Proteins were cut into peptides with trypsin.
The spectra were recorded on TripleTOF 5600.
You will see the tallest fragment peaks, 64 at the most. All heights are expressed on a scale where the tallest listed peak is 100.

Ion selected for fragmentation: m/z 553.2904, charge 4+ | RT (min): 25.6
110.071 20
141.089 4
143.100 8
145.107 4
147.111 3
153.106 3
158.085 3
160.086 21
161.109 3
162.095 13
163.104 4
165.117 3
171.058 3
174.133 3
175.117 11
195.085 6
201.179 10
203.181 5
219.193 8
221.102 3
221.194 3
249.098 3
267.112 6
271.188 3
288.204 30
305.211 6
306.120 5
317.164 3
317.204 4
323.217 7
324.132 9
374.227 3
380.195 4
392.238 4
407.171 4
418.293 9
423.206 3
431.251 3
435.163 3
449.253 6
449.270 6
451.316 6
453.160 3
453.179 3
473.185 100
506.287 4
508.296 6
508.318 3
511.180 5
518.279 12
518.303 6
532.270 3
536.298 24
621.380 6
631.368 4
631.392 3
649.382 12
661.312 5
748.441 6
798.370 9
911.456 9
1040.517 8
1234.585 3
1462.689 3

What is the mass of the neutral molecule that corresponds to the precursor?
Computed: 2209.132 Da. Method: (m/z − 1.00728) × 4.

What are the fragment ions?
175.117 → y1 +R
288.204 → y2 +I
532.270 → y4 +ED
661.312 → y5 +E
798.370 → y6 +H
911.456 → y7 +L
1040.517 → y8 +E
1234.585 → y10 +GH
1462.689 → y12 +VE
392.238 → b1 +(itraq8)-S
449.270 → b2 +G
536.298 → b3 +S
649.382 → b4 +I
748.441 → b5 +V
431.251 → b2-H2O
518.279 → b3-H2O
631.368 → b4-H2O
508.296 → a3
306.120 → internal EGH-H2O
324.132 → internal EGH
380.195 → internal HEL
511.180 → internal HEED
110.071 → Imm-H
305.211 → whole tag

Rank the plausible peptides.
(itraq8)-SGSIVVEGHELHEEDIR, 0.99